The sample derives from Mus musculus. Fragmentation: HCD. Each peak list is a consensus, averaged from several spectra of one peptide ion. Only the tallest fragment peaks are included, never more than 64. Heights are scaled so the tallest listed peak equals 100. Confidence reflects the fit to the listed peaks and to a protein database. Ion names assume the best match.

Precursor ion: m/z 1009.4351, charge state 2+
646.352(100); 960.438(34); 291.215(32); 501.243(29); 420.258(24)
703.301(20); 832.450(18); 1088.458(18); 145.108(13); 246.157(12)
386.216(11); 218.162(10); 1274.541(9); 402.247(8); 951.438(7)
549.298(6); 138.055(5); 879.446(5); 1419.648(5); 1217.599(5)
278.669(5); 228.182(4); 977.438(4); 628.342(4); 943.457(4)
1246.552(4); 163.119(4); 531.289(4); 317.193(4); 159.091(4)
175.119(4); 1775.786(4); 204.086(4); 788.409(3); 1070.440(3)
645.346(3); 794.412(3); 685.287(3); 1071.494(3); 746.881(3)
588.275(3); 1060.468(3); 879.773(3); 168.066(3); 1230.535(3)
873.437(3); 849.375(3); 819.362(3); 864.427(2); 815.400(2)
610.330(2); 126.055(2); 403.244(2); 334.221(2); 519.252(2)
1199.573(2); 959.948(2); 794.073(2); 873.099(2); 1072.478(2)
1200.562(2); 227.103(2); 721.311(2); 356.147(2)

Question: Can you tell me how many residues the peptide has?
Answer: The peptide is 14 residues long.

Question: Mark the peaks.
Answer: 646.352 -> y4, 960.438 -> prec-H3PO4^2, 291.215 -> y1, 501.243 -> b4-H3PO4, 420.258 -> y2, 703.301 -> b6-H3PO4, 1088.458 -> b9-H3PO4, 145.108 -> intact tag, 246.157 -> b1, 386.216 -> b3-H3PO4, 218.162 -> a1, 1274.541 -> b10-H3PO4, 402.247 -> y2-H2O, 549.298 -> y3, 1419.648 -> y10, 1217.599 -> y8, 628.342 -> y4-H2O, 943.457 -> y6-NH3, 531.289 -> y3-H2O, 317.193 -> b2, 159.091 -> imm(W), 588.275 -> b5-H3PO4, 815.400 -> y5-NH3, 403.244 -> y2-H2O iso1, 1199.573 -> y8-H2O, 1200.562 -> y8-NH3, 227.103 -> internal-PE, 356.147 -> internal-PEE

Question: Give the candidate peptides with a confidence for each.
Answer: [iTRAQ4plex]-TAS[Phospho]DSDEQQWPEEK[iTRAQ4plex]
Match probability: 0.90
Other possibilities: [iTRAQ4plex]-TASDS[Phospho]DEQQWPEEK[iTRAQ4plex] (confidence 0.10)

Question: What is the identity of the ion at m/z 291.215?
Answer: That peak, m/z 291.215, is y1: the last residue (K), charge 1+.

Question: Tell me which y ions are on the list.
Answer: y1, y2, y3, y4, y8 and y10.

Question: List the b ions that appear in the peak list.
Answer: b1 and b2.